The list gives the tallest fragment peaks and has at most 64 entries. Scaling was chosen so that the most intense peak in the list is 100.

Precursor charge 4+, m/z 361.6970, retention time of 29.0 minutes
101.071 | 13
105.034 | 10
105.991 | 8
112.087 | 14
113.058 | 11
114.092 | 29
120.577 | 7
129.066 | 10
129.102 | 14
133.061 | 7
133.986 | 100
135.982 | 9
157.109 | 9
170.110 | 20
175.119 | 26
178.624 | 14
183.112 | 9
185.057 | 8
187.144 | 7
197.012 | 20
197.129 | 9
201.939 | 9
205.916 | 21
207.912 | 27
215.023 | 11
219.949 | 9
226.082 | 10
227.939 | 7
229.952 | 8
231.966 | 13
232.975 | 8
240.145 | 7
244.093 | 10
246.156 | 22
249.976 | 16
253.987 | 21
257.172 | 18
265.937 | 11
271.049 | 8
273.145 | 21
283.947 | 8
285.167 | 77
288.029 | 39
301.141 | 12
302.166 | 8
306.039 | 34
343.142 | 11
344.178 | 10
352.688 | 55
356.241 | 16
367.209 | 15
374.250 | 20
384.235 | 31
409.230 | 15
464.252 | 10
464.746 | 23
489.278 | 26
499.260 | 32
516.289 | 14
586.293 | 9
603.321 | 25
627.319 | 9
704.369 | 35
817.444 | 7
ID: RQVDQLTNDKAR
Confidence in the match: 99%
Modified residues: none | Molecular formula: C58H102N22O21 | Monoisotopic mass: 1442.7590 Da | Backbone bonds with an ion: 10 of 11 | Protein: Vimentin (Vim, P20152) | Position in protein: 159-170 | Order taken from the database: R1-Q2
Fragment annotation: 101.071 -> imm. Q, 112.087 -> imm. R-NH3, 157.109 -> y(1)-H2O, 175.119 -> y(1), 244.093 -> internal DQ, 246.156 -> y(2), 257.172 -> a(2), 285.167 -> b(2), 302.166 -> y(5) 2+, 344.178 -> y(6)-NH3 2+, 352.688 -> y(6) 2+, 356.241 -> a(3), 367.209 -> b(3)-NH3, 374.250 -> y(3), 384.235 -> b(3), 409.230 -> y(7) 2+, 464.252 -> y(8)-H2O 2+, 464.746 -> y(8)-NH3 2+, 489.278 -> y(4), 499.260 -> b(4), 586.293 -> y(5)-NH3, 603.321 -> y(5), 627.319 -> b(5), 704.369 -> y(6)

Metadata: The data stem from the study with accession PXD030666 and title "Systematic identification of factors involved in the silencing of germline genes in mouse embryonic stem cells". Source organism: Mus musculus. The sample: material: embryonic stem cells; genotype: Usp7 knockout; treatment: anti-USP7 immunoprecipitation; extract: USP7 immunoprecipitate. Digestion protease: trypsin. Data were collected on Q Exactive Plus.